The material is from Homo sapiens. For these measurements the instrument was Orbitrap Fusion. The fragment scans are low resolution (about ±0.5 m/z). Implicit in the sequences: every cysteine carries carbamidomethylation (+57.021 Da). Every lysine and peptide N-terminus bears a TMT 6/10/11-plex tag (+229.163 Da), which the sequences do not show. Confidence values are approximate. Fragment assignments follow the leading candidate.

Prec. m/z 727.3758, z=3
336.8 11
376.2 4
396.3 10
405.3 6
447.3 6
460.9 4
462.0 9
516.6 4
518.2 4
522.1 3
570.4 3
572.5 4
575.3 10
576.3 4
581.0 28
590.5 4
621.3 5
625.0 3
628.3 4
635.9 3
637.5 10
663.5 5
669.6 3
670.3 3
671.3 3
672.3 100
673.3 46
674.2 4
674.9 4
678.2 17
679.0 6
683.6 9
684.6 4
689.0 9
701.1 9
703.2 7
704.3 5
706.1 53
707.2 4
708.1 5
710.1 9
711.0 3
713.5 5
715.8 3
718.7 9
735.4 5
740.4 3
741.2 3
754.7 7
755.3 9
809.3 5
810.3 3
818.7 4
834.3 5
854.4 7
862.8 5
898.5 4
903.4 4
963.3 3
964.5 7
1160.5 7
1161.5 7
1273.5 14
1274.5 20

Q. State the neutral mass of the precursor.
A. Subtract 1.00728 from the m/z and multiply the result by 3: 2179.106 Da.

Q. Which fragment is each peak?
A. 336.8 [y5++]; 376.2 [y1]; 447.3 [y2]; 462.0 [y7++]; 575.3 [y4]; 576.3 [y4 isotope]; 581.0 [b8-H3PO4++]; 590.5 [y9++]; 621.3 [b3]; 625.0 [y10-H3PO4++]; 637.5 [b9-H3PO4++]; 672.3 [y5]; 673.3 [y5 isotope]; 706.1 [b10-H3PO4++]; 735.4 [b4]; 755.3 [b10++]; 818.7 [b13-H3PO4++]; 834.3 [b5]; 1160.5 [b8-H3PO4]; 1273.5 [b9-H3PO4]

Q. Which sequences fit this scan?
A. EYVNVS[Phospho]QELHPGAAK
How sure: 99%
Alternative assignments: -

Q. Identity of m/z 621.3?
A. The signal at m/z 621.3 corresponds to b3, namely the first 3 residues (EYV), charge 1+.